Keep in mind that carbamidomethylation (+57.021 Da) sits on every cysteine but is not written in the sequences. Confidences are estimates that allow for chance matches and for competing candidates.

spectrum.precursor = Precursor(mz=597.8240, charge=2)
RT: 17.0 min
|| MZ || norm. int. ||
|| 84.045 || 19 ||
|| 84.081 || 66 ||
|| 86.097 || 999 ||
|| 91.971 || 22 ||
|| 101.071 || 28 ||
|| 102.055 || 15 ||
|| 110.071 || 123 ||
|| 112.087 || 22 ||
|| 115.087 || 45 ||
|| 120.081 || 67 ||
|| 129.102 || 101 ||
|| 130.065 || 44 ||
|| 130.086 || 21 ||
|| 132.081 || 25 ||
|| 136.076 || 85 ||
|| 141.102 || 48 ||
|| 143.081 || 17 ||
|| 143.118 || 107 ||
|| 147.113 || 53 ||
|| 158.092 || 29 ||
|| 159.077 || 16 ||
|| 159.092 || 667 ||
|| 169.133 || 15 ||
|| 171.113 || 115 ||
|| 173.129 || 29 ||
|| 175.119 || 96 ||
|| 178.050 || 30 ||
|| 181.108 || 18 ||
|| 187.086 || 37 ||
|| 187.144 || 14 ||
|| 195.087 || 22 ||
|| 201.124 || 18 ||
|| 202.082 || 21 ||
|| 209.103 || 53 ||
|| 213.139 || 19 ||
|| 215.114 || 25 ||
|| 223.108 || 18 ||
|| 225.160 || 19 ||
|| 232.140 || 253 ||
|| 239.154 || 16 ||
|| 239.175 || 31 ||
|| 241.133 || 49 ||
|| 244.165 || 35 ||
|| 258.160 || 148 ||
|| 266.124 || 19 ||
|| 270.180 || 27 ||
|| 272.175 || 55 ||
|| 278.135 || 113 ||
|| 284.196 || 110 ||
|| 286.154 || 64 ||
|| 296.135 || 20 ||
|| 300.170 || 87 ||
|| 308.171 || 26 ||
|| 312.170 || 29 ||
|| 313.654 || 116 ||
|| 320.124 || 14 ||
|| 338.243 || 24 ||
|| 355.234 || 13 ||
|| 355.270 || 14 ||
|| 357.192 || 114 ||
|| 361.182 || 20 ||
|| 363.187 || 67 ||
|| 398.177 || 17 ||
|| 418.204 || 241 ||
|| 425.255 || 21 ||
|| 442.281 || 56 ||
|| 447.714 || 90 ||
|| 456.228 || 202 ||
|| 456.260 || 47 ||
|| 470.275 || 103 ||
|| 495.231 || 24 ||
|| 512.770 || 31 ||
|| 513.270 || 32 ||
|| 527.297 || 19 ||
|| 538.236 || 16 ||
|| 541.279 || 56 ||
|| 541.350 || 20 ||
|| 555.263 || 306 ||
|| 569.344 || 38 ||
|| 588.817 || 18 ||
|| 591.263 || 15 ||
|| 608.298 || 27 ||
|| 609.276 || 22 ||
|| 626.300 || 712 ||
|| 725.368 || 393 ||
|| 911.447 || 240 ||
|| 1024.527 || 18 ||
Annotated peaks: 175.119 (y(1)+ +R) | 232.140 (y(2)+ +G) | 361.182 (y(3)+ +E) | 418.204 (y(4)+ +G) | 555.263 (y(5)+ +H) | 278.135 (y(5)++) | 626.300 (y(6)+ +A) | 313.654 (y(6)++) | 725.368 (y(7)+ +V) | 363.187 (y(7)++) | 911.447 (y(8)+ +W) | 456.228 (y(8)++) | 1024.527 (y(9)+ +I) | 512.770 (y(9)++) | 541.279 (y(10)++ +G) | 171.113 (b(2)+ +LG) | 284.196 (b(3)+ +I) | 470.275 (b(4)+ +W) | 569.344 (b(5)+ +V) | 158.092 (y(1)-NH3+) | 215.114 (y(2)-NH3+) | 538.236 (y(5)-NH3+) | 609.276 (y(6)-NH3+) | 447.714 (y(8)-NH3++) | 143.118 (a(2)+) | 442.281 (a(4)+) | 541.350 (a(5)+) | 588.817 (prec-H2O++) | 181.108 (int. AH-CO) | 195.087 (int. HG) | 209.103 (int. AH) | 258.160 (int. WV-CO) | 266.124 (int. AHG) | 272.175 (int. IW-CO) | 286.154 (int. WV) | 300.170 (int. IW) | 308.171 (int. VAH) | 357.192 (int. GIW) | 456.260 (int. GIWV) | 84.045 (immonium E-H2O) | 86.097 (immonium L/I) | 102.055 (immonium E) | 110.071 (immonium H) | 112.087 (immonium R-NH3) | 159.092 (immonium W) | 513.270 (y(9)++ iso1)
Candidate: LGIWVAHGEGR, very high, 99%
Monoisotopic mass: 1193.6305 Da | Mass error: +2.4 ppm | Cleavages seen: 10 of 10 | Measured neutral mass: 1193.633 Da

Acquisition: Proteins were proteolysed with trypsin. Mass spectrometer Q Exactive, fragmentation HCD.